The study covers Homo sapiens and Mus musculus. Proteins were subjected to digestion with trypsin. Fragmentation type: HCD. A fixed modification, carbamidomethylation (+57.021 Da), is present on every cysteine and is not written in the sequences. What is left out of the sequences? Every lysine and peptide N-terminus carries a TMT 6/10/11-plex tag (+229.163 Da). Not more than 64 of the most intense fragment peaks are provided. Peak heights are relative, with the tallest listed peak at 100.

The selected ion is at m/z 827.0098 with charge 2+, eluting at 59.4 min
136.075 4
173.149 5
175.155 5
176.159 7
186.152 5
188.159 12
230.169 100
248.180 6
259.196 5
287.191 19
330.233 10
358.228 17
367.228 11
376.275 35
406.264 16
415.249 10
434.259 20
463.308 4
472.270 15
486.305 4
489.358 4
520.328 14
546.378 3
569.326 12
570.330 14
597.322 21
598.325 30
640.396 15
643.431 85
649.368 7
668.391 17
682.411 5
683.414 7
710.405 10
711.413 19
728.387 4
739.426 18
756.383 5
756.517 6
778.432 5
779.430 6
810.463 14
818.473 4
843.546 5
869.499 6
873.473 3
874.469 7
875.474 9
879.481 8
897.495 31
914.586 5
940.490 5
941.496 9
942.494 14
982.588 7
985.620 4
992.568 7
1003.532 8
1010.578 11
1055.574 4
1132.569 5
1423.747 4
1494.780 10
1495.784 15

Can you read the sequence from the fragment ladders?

Precursor: m/z 827.0098; charge: 2+; neutral mass: 1652.005 Da.

y series (read from the C-terminus; start 19.018, water plus a proton):
y1 376.275: +357.257 = K(+229.16)
y2 489.358: +113.083 = L/I
y3 546.378: +57.020 = G
y4 643.431: +97.053 = P
y5 756.517: +113.086 = L/I
y6 843.546: +87.029 = S
y7 914.586: +71.040 = A
y8 985.620: +71.034 = A
Final y -> MH+: 667.39 = an open gap

b ions: N-terminus first, starting mass one proton (1.007):
b1 358.228: +357.221 = Q with the terminal +229.16
b2 415.249: +57.021 = G
b3 472.270: +57.021 = G
b4 569.326: +97.056 = P
b5 668.391: +99.065 = V
b6 739.426: +71.035 = A
b7 810.463: +71.037 = A
b8 897.495: +87.032 = S
b9 1010.578: +113.083 = L/I

The spectrum is assigned to QGGPVAASIPGIK, calculated mass 1652.003 Da. The masses do not tell L from I, so that choice is not read from the ladders.

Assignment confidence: 99%
Peak labels:
230.169	whole tag
330.233	a1
358.228	b1
376.275	y1
415.249	b2
472.270	b3
489.358	y2
546.378	y3
569.326	b4
640.396	a5
643.431	y4
668.391	b5
739.426	b6
756.517	y5
810.463	b7
843.546	y6
869.499	a8
879.481	b8-H2O
897.495	b8
914.586	y7
982.588	a9
985.620	y8
992.568	b9-H2O
1010.578	b9
Probably co-isolated: GFYIYQEGSK, 2+, precursor 825.45. Ions: b2 434.259, y2 463.308, y3 520.328, b3 597.322, y4 649.368, b4 710.405, b5 873.473, y6 940.490